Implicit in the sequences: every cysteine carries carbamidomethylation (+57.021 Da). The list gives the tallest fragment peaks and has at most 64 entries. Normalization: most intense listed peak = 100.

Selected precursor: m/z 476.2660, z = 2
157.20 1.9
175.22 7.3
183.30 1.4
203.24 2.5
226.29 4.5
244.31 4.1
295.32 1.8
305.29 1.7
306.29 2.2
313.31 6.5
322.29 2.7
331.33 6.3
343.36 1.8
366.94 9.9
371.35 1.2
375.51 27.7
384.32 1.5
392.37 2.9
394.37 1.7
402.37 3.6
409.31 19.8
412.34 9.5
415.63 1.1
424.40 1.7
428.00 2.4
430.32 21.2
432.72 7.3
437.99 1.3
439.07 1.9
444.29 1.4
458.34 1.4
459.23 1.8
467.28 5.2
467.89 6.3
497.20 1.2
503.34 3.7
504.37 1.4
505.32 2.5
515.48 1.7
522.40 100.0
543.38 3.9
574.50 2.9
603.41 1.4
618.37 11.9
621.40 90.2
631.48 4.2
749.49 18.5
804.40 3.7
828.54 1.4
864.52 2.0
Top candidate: SDKVLSFR, 99%
Theoretical neutral mass: 950.5185 Da; Error: -1.1 ppm; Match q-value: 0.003; Cleavage: one end was not made by the enzyme
Fragment assignments:
157.20 1.9 <?>
175.22 7.3 <?>
183.30 1.4 <?>
203.24 2.5 <b2>
226.29 4.5 <?>
244.31 4.1 <?>
295.32 1.8 <?>
305.29 1.7 <?>
306.29 2.2 <?>
313.31 6.5 <b3-18>
322.29 2.7 <y2>
331.33 6.3 <b3>
343.36 1.8 <?>
366.94 9.9 <?>
371.35 1.2 <?>
375.51 27.7 <y6^2+>
384.32 1.5 <?>
392.37 2.9 <y3-17>
394.37 1.7 <?>
402.37 3.6 <a4>
409.31 19.8 <y3>
412.34 9.5 <b4-18>
415.63 1.1 <?>
424.40 1.7 <?>
428.00 2.4 <?>
430.32 21.2 <b4>
432.72 7.3 <?>
437.99 1.3 <?>
439.07 1.9 <?>
444.29 1.4 <?>
458.34 1.4 <?>
459.23 1.8 <?>
467.28 5.2 <parent-18^2+>
467.89 6.3 <?>
497.20 1.2 <?>
503.34 3.7 <?>
504.37 1.4 <?>
505.32 2.5 <y4-17>
515.48 1.7 <?>
522.40 100.0 <y4>
543.38 3.9 <b5>
574.50 2.9 <?>
603.41 1.4 <?>
618.37 11.9 <?>
621.40 90.2 <y5>
631.48 4.2 <?>
749.49 18.5 <y6>
804.40 3.7 <?>
828.54 1.4 <?>
864.52 2.0 <?>

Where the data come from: Sample details: run type: fraction series; organism: Candidatus Nanohaloarchaeum antarcticus with Halorubrum lacusprofundi (enrichment co-culture); material: cells (whole cell protein extract); extract: SDS-PAGE gel slice, in-gel trypsin digest; fraction: gel slice below 52 kDa. Enzyme used for proteolysis: trypsin. The mass spectrometer was Orbitrap Fusion Lumos. Fragment tolerance: 0.5 m/z.